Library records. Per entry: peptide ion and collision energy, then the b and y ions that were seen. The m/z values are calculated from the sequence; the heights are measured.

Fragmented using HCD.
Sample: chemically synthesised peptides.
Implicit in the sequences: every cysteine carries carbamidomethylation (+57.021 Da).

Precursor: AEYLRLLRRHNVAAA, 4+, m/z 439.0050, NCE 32
161.092 7 y2
201.087 6 b2
374.228 1 y10^3
426.262 4 y11^3
463.957 3 y12^3
474.941 20 b11^3
507.964 41 b12^3
508.306 28 b8^2
518.311 48 y13^3
531.643 100 b13^3
555.322 48 b14^3
561.325 38 y14^3
586.357 2 b9^2
638.889 3 y11^2
711.907 1 b11^2
761.442 2 b12^2
796.960 5 b13^2

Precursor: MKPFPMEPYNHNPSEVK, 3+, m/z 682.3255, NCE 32
147.113 8 y1
246.181 14 y2
260.143 14 b2
375.224 2 y3
405.709 1 y7^2
462.256 1 y4
462.730 2 y8^2
559.309 19 y5
592.788 19 y10^2
657.310 6 y11^2
673.352 12 y6
722.830 6 y12^2
771.356 100 y13^2
810.410 8 y7
835.876 2 b14^2
844.891 15 y14^2
861.400 2 b7
893.417 21 y15^2
924.453 4 y8
1087.517 3 y9
1184.569 36 y10
1313.612 4 y11
1444.653 4 y12
1541.705 10 y13

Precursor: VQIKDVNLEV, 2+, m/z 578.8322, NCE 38
118.086 27 y1
228.134 100 b2
247.129 4 y2
341.218 16 b3
342.208 2 b6^2
360.213 2 y3
399.229 4 b7^2
469.313 3 b4
584.340 24 b5
683.409 32 b6
797.452 48 b7
816.446 2 y7
910.536 8 b8
929.530 2 y8

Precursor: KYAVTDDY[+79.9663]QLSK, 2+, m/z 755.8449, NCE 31
147.113 19 y1
234.145 40 y2
292.166 23 b2
347.229 14 y3
363.203 18 b3
462.271 31 b4
475.287 6 y4
518.705 3 b8^2
525.213 2 y8^2
563.319 7 b5
574.747 3 y9^2
582.734 3 b9^2
678.346 11 b6
682.792 4 b11^2
691.797 3 y11^2
718.317 24 y5
793.373 12 b7
833.344 25 y6
948.371 29 y7
1036.402 9 b8
1049.419 100 y8
1148.487 44 y9
1164.461 19 b9
1219.524 86 y10
1277.545 15 b10
1364.577 11 b11
1382.588 41 y11

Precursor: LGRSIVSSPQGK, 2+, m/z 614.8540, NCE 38
147.113 40 y1
171.113 2 b2
204.134 82 y2
313.703 2 b6^2
327.214 12 b3
332.193 8 y3
357.219 2 b7^2
400.735 4 b8^2
414.246 7 b4
429.246 51 y4
513.291 3 b10^2
516.278 10 y5
527.330 14 b5
558.312 3 y11^2
603.310 12 y6
626.398 35 b6
702.378 9 y7
713.430 24 b7
800.462 100 b8
897.515 3 b9
902.494 4 y9
1025.574 31 b10
1082.595 12 b11